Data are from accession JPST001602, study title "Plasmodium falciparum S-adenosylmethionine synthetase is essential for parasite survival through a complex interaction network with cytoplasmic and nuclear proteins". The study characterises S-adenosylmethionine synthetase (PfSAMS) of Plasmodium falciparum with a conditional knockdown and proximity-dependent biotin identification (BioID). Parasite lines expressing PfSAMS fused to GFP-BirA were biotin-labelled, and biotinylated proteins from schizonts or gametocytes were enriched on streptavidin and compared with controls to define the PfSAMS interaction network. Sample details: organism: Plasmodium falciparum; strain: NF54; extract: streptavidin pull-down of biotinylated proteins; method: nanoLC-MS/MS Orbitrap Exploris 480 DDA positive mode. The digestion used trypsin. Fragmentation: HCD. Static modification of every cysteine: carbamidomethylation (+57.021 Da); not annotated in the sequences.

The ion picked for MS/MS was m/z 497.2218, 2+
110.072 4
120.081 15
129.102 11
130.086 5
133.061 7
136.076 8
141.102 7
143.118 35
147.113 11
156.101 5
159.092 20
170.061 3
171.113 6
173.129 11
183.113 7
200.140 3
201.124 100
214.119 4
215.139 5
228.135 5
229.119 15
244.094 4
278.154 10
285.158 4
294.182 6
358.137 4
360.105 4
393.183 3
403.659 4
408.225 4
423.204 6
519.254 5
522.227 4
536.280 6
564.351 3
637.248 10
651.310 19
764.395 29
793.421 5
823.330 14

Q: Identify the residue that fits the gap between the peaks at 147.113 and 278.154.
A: The distance between the peaks is 131.041, which fits the residue mass of methionine (M), 131.040.

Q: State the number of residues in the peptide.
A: 8 residues long.

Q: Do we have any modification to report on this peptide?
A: The answer is no.

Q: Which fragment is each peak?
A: 147.113 is y1 +K, 278.154 is y2 +M, 393.183 is y3 +D, 522.227 is y4 +E, 637.248 is y5 +D, 823.330 is y6 +W, 171.113 is b2 +GL, 129.102 is y1-H2O, 130.086 is y1-NH3, 403.659 is y6-NH3 2+, 143.118 is a2, 360.105 is internal DED, 159.092 is imm W

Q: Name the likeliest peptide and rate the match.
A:
1. GLWDEDMK | very strong, 99%

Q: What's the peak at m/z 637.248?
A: The peak at m/z 637.248 comes from y5, that is, the last 5 residues (DEDMK), charge 1+.

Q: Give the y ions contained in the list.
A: y1, y2, y3, y4, y5 and y6.

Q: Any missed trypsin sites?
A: None were missed.